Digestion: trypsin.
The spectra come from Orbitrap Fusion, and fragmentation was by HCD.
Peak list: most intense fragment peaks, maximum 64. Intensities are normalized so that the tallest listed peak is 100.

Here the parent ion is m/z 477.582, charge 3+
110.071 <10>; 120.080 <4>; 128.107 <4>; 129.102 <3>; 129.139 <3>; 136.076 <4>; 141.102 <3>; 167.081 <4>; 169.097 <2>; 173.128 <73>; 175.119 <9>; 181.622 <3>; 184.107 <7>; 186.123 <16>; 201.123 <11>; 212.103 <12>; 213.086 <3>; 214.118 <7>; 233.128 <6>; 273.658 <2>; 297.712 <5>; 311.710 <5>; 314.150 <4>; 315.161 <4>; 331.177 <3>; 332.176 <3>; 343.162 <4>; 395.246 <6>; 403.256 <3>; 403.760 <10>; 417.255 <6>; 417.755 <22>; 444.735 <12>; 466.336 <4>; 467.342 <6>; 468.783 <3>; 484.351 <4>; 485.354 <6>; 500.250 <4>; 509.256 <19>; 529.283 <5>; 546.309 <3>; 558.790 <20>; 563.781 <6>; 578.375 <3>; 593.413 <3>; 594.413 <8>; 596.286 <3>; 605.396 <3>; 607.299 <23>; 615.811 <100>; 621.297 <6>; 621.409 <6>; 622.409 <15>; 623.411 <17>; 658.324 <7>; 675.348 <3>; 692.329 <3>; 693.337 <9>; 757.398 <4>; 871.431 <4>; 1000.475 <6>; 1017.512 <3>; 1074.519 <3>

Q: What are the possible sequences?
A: SINVENVETNRR (prob. 99%)

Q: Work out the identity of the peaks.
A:
m/z 175.119: y1
m/z 546.309: y4
m/z 273.658: y4^2+
m/z 675.348: y5
m/z 444.735: y7^2+
m/z 1017.512: y8
m/z 509.256: y8^2+
m/z 558.790: y9^2+
m/z 615.811: y10^2+
m/z 201.123: b2
m/z 529.283: y4-NH3
m/z 658.324: y5-NH3
m/z 757.398: y6-NH3
m/z 871.431: y7-NH3
m/z 1000.475: y8-NH3
m/z 500.250: y8-H2O^2+
m/z 607.299: y10-NH3^2+
m/z 173.128: a2
m/z 186.123: internal NV-CO
m/z 214.118: internal NV
m/z 343.162: internal NVE

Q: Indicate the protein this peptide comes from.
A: Fructose-bisphosphate aldolase 8, cytosolic (FBA8, Q9LF98), residues 42 to 53; it is shared, with other genes numbering 2.

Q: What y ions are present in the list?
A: y1, y4, y5, y7, y8, y9 and y10.